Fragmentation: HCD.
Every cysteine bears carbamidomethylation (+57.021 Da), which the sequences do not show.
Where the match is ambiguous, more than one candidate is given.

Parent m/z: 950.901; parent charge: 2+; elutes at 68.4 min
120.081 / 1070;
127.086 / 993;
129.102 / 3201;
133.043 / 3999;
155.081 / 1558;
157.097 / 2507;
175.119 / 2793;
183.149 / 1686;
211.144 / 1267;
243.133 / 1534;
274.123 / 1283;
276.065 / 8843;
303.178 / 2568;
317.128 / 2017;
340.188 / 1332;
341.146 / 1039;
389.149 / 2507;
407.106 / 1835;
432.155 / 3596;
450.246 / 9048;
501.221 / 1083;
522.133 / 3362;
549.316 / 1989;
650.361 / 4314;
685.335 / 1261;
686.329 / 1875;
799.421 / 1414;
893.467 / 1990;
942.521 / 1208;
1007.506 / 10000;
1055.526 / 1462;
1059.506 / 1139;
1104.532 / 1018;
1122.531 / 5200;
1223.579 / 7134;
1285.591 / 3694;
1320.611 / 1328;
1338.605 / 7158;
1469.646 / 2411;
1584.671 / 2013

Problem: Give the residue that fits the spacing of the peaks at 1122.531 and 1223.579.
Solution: Peak-to-peak difference 101.048; matches threonine (T), residue mass 101.048.

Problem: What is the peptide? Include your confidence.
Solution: [+43.0058]-LCDMDTDGGGWTVFQR
Conf.: 0.99

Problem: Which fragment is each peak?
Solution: {"y9": 1007.506, "y3": 450.246, "int(CD)": 276.065, "y12": 1338.605, "y11": 1223.579, "y10": 1122.531, "y5": 650.361, "imm C(cam)": 133.043, "b3": 432.155, "int(CDMD)": 522.133, "a1": 129.102, "y1": 175.119, "y2": 303.178, "b1": 157.097, "y13": 1469.646, "b2": 317.128, "y14": 1584.671, "y7": 893.467, "y4": 549.316, "int(CDM)": 407.106, "imm F": 120.081, "y10-H2O": 1104.532}

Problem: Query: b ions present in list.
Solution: b1, b2 and b3.

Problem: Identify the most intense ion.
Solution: m/z 1007.506, ion y9, the last 9 residues (GGGWTVFQR), charge 1+.